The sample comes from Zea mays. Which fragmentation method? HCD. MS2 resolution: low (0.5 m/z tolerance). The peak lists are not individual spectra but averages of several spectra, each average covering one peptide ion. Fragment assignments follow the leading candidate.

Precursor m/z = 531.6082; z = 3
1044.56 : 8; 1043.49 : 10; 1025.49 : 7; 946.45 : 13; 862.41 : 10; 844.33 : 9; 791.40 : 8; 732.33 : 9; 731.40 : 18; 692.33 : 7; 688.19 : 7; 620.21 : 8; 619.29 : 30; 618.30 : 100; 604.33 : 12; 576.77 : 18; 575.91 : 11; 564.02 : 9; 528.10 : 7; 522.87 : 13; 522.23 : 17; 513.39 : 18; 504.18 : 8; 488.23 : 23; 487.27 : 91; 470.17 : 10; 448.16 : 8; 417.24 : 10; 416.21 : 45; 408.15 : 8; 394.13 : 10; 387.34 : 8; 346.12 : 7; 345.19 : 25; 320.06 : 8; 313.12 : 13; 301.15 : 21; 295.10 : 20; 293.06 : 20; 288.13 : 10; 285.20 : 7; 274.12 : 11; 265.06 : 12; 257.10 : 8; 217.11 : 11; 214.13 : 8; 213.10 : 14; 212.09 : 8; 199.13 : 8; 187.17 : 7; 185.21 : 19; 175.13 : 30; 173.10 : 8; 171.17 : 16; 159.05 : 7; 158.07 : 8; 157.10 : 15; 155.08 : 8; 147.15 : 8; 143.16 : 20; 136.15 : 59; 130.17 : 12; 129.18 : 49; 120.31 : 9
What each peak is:
  175.13 y1 +R
  274.12 y2 +V
  345.19 y3 +A
  173.10 y3^2
  416.21 y4 +A
  487.27 y5 +A
  618.30 y6 +M
  731.40 y7 +I
  946.45 y10 +GGT
  1043.49 y11 +P
  157.10 b2 +GV
  320.06 b3 +Y
  862.41 b9
  257.10 y2-NH3
  1025.49 y11-H2O
  513.39 y11-H2O^2
  844.33 b9-H2O
  129.18 a2
  522.23 y11^2 or a5
  136.15 Imm-Y
  417.24 y4 isotope
  619.29 y6 isotope
  732.33 y7 isotope
  1044.56 y11 isotope
Candidate: GVYETPGGTIMAAAVR (confidence 99%)
Mods: none | Molecular formula: C69H113N19O22S | Cleavages seen: 11 of 15 | Order not shown by the fragments: G1-V2, E4-T5, G7-T9